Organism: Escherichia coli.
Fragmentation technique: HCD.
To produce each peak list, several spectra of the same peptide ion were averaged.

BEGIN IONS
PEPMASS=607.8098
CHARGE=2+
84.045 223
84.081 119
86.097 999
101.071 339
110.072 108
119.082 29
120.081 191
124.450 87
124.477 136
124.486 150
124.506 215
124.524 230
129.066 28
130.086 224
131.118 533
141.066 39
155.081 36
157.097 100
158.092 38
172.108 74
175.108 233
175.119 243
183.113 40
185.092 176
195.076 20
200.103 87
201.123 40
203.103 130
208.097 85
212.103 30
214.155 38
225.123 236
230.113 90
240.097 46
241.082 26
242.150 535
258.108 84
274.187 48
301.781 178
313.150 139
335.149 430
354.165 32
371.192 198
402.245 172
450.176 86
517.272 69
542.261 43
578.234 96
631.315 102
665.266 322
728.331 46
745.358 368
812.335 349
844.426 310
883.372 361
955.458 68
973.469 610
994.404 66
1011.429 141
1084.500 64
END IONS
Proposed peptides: {"LQEVNNDQVR": "high, 99%"}
Chemical formula: C49H83N17O19 | Theoretical neutral mass: 1213.6051 Da | Matched intensity: 48% | Backbone bonds with an ion: 8 of 9 | Source protein: ATP-dependent zinc metalloprotease FtsH (ftsH, P0AAI3) | Position in protein: 38-47 | Organism: Escherichia coli
Peak identities: 86.097 is L/I immonium | 973.469 is y8 | 242.150 is b2 | 745.358 is y6 | 101.071 is Q immonium | 844.426 is y7 | 175.119 is y1 | 225.123 is b2-17 | 84.045 is E-18 immonium | 371.192 is b3 | 402.245 is y3 | 631.315 is y5 | 230.113 is QE-28 internal | 258.108 is QE internal | 517.272 is y4 | 955.458 is y8-18 | 1084.500 is y9-17 | 274.187 is y2 | 728.331 is y6-17 | 240.097 is QE-18 internal | 542.261 is y9-18^2 | 214.155 is a2 | 158.092 is y1-17 | 354.165 is b3-17